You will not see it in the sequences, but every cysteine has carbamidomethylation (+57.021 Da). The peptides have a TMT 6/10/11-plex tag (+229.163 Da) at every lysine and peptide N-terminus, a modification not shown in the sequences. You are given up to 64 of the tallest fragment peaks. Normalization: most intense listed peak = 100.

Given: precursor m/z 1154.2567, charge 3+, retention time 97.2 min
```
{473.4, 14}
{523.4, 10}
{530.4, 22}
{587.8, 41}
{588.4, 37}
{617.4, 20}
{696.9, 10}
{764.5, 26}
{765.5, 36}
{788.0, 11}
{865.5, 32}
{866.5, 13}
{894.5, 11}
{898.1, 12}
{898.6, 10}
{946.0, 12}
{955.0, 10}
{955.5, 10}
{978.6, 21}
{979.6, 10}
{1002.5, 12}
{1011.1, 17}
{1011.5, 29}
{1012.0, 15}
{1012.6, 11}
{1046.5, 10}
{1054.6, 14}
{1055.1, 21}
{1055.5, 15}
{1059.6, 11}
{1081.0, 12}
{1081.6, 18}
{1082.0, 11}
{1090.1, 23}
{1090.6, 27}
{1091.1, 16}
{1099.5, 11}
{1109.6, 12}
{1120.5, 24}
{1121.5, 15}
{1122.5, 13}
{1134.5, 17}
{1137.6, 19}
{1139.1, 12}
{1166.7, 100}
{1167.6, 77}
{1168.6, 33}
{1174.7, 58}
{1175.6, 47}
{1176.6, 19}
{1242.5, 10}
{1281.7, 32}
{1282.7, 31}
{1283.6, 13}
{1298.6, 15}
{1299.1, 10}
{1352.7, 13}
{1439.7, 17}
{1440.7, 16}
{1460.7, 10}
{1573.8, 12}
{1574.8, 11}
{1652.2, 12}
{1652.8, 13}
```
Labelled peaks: y2 473.4, y3 530.4, y4 617.4, y5 764.5, y6 865.5, y7 978.6, y8 1109.6, y9 1166.7, y10 1281.7, y11 1352.7, y12 1439.7, b7 1059.6, b8 1174.7, b8++ 587.8, b12++ 788.0, b15++ 955.0, b16++ 1011.5, b17++ 1055.1, b18++ 1090.6, b22++ 1298.6, b15-H2O++ 946.0, b16-H2O++ 1002.5, b18-H2O++ 1081.6, b19-H2O++ 1139.1, y6 isotope 866.5, y7 isotope 979.6, y9 isotope 1167.6, b8 isotope 1175.6, y10 isotope 1282.7, y12 isotope 1440.7
Proposed peptides:
- YRLPSNVDQ[Deamidated]SALSCSLSADGMLTFSGPK (0.55)
- YRLPSN[Deamidated]VDQSALSCSLSADGMLTFSGPK (0.25)
Neutral mass: 3459.748 Da

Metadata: The study's record names Homo sapiens and Bos taurus. Sample details: material: eye lens; extract: tryptic peptides, high-pH reversed-phase fraction; fraction: 4. Peptides were produced with trypsin as the protease. Acquisition details: instrument Orbitrap Fusion Lumos, fragmentation CID. Fragment masses are of low resolution, good to about 0.5 m/z.